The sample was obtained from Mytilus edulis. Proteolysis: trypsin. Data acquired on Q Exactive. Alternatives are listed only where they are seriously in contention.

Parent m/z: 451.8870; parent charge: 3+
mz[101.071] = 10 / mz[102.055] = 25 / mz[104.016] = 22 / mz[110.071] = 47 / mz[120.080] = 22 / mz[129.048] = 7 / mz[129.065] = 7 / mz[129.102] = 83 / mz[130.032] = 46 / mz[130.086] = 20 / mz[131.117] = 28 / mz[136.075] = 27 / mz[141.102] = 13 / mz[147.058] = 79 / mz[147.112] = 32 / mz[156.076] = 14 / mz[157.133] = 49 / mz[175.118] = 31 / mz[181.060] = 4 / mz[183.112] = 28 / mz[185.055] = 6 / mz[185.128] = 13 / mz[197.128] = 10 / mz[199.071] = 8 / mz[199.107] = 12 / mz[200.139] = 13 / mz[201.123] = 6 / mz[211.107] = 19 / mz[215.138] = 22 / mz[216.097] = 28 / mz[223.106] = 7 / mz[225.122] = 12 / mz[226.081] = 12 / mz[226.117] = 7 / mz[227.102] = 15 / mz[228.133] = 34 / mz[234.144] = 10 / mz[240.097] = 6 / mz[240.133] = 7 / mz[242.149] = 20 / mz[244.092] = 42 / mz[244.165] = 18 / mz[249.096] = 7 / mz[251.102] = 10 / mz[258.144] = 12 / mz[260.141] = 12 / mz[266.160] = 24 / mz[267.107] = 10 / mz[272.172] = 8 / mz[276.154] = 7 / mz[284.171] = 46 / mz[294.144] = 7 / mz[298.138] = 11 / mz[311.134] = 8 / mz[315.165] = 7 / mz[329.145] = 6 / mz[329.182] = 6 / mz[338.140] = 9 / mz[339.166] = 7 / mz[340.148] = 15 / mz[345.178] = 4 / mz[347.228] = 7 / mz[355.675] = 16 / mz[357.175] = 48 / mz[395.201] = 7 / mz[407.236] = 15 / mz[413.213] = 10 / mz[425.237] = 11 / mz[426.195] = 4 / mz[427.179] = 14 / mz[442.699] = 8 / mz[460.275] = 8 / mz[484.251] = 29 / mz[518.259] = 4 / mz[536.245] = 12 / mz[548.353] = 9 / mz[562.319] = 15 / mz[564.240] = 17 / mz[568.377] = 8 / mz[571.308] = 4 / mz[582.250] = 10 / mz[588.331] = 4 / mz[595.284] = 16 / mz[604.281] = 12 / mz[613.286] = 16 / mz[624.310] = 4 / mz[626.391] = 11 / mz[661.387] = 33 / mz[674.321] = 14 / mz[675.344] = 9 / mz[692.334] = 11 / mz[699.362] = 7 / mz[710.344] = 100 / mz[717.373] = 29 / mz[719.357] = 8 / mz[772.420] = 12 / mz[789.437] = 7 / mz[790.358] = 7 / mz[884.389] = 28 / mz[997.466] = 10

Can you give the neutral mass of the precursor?
Computed: 1352.639 Da. Method: (m/z − 1.00728) × 3.

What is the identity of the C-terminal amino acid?
K (lysine).

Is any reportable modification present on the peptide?
Yes. Modification list: propionamide on C5.

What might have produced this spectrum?
LNELC[+71.0371]PEAEHK, probable, 90%

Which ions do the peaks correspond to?
immonium E (102.06) | immonium H (110.07) | y1-H2O (129.10) | y1-NH3 (130.09) | y1 (147.11) | a2 (200.14) | b2-NH3 (211.11) | b2 (228.13) | y2-H2O (266.16) | y2 (284.17) | internal-PEA (298.14) | a3 (329.18) | b3-H2O (339.17) | b3-NH3 (340.15) | y6^2 (355.68) | b3 (357.18) | y3-H2O (395.20) | y3 (413.21) | internal-PEAE (427.18) | y7^2 (442.70) | y4 (484.25) | internal-PEAEH (564.24) | y5-H2O (595.28) | y5 (613.29) | y6-H2O (692.33) | y6 (710.34) | y7 (884.39) | y8 (997.47)